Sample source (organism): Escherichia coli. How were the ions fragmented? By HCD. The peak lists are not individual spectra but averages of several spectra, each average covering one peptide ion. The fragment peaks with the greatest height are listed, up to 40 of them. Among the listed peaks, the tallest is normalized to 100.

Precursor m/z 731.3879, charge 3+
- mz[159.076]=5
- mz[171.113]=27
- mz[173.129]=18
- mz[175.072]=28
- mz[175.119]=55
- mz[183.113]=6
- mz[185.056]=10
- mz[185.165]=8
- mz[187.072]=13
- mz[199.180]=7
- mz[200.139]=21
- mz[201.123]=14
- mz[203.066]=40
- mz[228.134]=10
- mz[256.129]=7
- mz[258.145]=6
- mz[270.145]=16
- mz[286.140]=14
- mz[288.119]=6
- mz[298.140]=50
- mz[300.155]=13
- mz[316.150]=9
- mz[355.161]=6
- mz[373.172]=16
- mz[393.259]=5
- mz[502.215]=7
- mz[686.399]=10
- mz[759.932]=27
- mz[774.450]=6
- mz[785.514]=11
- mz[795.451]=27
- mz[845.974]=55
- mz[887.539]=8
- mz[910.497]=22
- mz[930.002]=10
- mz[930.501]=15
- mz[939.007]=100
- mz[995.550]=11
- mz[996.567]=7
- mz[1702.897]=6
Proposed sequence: DSLGETAFNMLLDRIVNKR (0.99)
Modifications: none
Intensity explained: 85%
Cleavages seen: 9 of 18
From protein: HTH-type transcriptional repressor PurR (purR, P0ACP7)
Protein positions: 295-313
Matched peaks:
- mz[159.076]=5 int(GE-CO)
- mz[171.113]=27 int(LG)
- mz[173.129]=18 int(SL-CO)
- mz[175.072]=28 a2
- mz[175.119]=55 y1
- mz[183.113]=6 int(SL-H2O)
- mz[185.056]=10 b2-H2O
- mz[185.165]=8 ?
- mz[187.072]=13 int(GE)
- mz[199.180]=7 ?
- mz[200.139]=21 ?
- mz[201.123]=14 int(SL)
- mz[203.066]=40 b2
- mz[228.134]=10 ?
- mz[256.129]=7 ?
- mz[258.145]=6 int(SLG)
- mz[270.145]=16 ?
- mz[286.140]=14 ?
- mz[288.119]=6 int(GET)
- mz[298.140]=50 b3-H2O
- mz[300.155]=13 int(LGE)
- mz[316.150]=9 b3
- mz[355.161]=6 b4-H2O
- mz[373.172]=16 b4
- mz[393.259]=5 y6++
- mz[502.215]=7 b5
- mz[686.399]=10 y11++
- mz[759.932]=27 y12++
- mz[774.450]=6 ?
- mz[785.514]=11 y6
- mz[795.451]=27 y13++
- mz[845.974]=55 y14++
- mz[887.539]=8 ?
- mz[910.497]=22 y15++
- mz[930.002]=10 y16-H2O++
- mz[930.501]=15 y16-NH3++
- mz[939.007]=100 y16++
- mz[995.550]=11 y17++
- mz[996.567]=7 ?
- mz[1702.897]=6 ?